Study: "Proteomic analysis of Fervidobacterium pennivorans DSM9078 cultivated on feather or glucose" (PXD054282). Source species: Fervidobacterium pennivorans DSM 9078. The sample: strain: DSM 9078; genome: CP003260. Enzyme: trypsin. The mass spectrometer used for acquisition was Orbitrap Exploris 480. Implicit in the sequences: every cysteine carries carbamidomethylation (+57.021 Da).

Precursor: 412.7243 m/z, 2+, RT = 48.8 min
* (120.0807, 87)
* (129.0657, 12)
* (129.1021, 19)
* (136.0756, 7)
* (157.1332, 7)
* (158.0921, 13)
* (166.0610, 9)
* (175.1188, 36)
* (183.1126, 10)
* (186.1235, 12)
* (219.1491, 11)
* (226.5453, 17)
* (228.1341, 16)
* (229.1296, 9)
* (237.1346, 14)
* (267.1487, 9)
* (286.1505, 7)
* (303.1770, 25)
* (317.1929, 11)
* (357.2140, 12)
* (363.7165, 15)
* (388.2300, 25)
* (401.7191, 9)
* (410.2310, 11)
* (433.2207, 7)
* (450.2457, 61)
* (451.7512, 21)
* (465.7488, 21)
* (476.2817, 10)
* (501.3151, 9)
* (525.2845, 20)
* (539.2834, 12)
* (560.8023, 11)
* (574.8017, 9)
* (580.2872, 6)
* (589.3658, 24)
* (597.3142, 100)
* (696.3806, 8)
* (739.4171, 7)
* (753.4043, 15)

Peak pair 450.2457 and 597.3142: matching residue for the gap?
For a gap of 147.0685, the match is phenylalanine (F), with residue mass 147.0684.

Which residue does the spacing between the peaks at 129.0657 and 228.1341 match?
The separation is 99.0684, consistent with valine (V) at residue mass 99.0684.

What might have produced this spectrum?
{"AGVFFGAR": "near certain"}

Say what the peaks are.
175.1188 [y1 +R], 303.1770 [y3 +GA], 450.2457 [y4 +F], 597.3142 [y5 +F], 696.3806 [y6 +V], 753.4043 [y7 +G], 129.0657 [b2 +AG], 228.1341 [b3 +V], 158.0921 [y1-NH3], 229.1296 [y2-NH3], 286.1505 [y3-NH3], 433.2207 [y4-NH3], 580.2872 [y5-NH3], 120.0807 [imm. F]